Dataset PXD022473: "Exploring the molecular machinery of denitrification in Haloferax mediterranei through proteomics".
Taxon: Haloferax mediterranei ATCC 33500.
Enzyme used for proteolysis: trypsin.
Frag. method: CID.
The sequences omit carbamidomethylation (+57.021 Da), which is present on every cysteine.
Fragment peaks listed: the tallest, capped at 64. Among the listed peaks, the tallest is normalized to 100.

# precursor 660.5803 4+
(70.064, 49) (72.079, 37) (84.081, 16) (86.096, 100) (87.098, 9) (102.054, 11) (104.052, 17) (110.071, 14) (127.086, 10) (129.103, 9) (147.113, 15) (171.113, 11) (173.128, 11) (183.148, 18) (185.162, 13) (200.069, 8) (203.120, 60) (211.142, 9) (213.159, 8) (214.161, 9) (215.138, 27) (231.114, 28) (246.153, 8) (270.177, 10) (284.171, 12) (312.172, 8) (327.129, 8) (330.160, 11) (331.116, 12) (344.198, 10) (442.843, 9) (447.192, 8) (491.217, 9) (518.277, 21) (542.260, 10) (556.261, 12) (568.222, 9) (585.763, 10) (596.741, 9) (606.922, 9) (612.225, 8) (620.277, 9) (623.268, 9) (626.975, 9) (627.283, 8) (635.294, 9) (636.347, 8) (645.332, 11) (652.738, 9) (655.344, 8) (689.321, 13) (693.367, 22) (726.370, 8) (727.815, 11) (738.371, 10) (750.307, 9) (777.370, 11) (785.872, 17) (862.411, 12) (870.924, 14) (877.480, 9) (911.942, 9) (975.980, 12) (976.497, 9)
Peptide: MVIESEPIGIVK[Carbamyl]MSNETGYPHHK - 30%
Neutral mass: 2638.292 Da
Interpreted peaks: immonium P = 70.064, immonium V = 72.079, immonium K-NH3 = 84.081, immonium L/I = 86.096, immonium L/I isotope = 87.098, immonium E = 102.054, immonium M = 104.052, immonium H = 110.071, y1-H2O = 129.103, y1 = 147.113, IG internal = 171.113, PI-CO internal = 183.148, VI-CO internal = 185.162, a2 = 203.120, PI internal = 211.142, VI internal = 213.159, b2 = 231.114, y2 = 284.171, b3 = 344.198, y4 = 518.277, b5-H2O = 542.260, b6 = 689.321, y12-NH3++ = 727.815, y6 = 738.371, y13-NH3++ = 777.370, y13++ = 785.872, y15-NH3++ = 862.411, y15++ = 870.924, y17++ = 975.980